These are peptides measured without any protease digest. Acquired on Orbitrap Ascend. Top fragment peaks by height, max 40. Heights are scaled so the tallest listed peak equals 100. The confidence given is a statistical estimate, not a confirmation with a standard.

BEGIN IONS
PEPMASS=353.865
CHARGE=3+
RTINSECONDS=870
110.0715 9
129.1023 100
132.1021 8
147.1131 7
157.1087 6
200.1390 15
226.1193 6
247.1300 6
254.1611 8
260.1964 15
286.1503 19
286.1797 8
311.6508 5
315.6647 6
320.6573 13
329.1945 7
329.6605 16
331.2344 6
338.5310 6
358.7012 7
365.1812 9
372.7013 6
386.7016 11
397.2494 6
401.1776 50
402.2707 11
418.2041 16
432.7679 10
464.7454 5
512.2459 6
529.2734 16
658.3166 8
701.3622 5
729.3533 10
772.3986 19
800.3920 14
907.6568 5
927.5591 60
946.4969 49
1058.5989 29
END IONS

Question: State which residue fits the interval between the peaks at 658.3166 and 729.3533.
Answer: The step is 71.0367; alanine (A) has residue mass 71.0371 and matches it.

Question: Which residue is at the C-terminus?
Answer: Leucine or isoleucine, L/I.

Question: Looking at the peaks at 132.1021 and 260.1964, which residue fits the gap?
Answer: Observed 128.0943, residue mass 128.0950, matched to lysine (K).

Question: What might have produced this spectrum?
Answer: REDKEAAKL (prob. 0.99)

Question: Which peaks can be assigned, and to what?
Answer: 132.1021 y1, 260.1964 y2, 286.1503 b2, 320.6573 b5-H2O^2, 329.6605 b5^2, 331.2344 y3, 365.1812 b6^2, 401.1776 b3, 402.2707 y4, 464.7454 b8^2, 512.2459 b4-NH3, 529.2734 b4, 658.3166 b5, 701.3622 a6, 729.3533 b6, 772.3986 a7, 800.3920 b7